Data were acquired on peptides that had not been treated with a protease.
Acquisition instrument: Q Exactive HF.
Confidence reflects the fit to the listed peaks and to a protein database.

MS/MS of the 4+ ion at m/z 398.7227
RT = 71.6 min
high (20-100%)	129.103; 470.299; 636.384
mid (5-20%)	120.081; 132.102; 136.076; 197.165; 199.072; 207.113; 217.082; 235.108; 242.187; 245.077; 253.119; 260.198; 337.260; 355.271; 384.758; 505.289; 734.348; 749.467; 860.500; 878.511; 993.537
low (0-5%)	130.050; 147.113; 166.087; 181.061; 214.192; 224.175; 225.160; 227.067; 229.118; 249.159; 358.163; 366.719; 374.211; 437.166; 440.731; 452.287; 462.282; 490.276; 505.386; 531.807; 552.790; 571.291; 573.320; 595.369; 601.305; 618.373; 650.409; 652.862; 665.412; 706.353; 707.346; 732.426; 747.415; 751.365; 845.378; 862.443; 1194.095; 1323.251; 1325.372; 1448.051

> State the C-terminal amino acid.
Leucine or isoleucine, written L/I.

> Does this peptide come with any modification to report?
None to report.

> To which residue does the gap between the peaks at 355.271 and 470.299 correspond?
A difference of 115.028 is observed; it matches aspartate (D), residue mass 115.027.

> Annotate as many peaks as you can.
132.102 is y1, 260.198 is y2, 636.384 is y5, 749.467 is y6, 878.511 is y7, 993.537 is y8, 242.187 is b2, 355.271 is b3, 470.299 is b4, 860.500 is y7-18, 552.790 is y9-18^2, 224.175 is b2-18, 225.160 is b2-17, 337.260 is b3-18, 452.287 is b4-18, 214.192 is a2, 358.163 is internal LDE, 490.276 is internal IRGY, 505.289 is internal RGYK, 136.076 is Imm-Y

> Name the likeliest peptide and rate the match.
KLLDEDEIRGYKL
Conf.: high

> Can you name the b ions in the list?
b2, b3 and b4.

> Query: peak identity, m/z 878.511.
The peak at m/z 878.511 is assigned to y7, which represents the last 7 residues (EIRGYKL), charge 1+.

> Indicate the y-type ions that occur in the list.
y1, y2, y5, y6, y7 and y8.

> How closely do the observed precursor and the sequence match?
Theory gives m/z 398.7227; the error is then 0.0 ppm.